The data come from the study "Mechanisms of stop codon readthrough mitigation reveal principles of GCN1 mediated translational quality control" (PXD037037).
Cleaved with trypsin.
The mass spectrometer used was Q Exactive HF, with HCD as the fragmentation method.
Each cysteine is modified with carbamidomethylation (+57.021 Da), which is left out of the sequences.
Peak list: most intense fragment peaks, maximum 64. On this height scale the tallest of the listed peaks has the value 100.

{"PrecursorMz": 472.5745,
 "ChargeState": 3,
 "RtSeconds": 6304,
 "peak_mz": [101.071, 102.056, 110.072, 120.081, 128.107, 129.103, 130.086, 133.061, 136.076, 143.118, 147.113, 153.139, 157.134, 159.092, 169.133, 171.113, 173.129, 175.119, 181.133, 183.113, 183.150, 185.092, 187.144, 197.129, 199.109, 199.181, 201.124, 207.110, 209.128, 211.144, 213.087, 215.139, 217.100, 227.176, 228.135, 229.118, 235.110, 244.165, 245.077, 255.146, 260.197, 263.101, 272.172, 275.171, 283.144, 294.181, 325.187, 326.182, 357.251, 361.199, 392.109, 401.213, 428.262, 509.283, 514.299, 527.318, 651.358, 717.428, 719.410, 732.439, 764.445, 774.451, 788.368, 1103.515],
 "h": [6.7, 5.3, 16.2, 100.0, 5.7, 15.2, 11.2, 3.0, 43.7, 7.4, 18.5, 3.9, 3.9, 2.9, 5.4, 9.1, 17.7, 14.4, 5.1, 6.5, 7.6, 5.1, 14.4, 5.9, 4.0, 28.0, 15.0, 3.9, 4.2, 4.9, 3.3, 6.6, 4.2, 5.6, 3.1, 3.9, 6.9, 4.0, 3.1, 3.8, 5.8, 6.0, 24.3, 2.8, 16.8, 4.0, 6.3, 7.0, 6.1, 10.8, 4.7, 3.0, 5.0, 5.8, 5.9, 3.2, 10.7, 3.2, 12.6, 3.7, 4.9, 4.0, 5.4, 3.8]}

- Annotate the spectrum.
  102.056	immonium E
110.072	immonium H
120.081	immonium F
175.119	y(1)
235.110	a(2)
255.146	y(2)-NH3
263.101	b(2)
272.172	y(2)
326.182	y(5)^2
392.109	int DEM(ox)
401.213	y(3)
514.299	y(4)
651.358	y(5)
764.445	y(6)

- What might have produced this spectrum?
  FDEM(ox)LLHLEPR
Match confidence: almost certain, 99%
Could also be: none

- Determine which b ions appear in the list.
  b2.

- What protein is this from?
  Uncharacterized protein C45G9.5 (C45G9.5, Q09278, Caenorhabditis elegans), residues 14 to 24.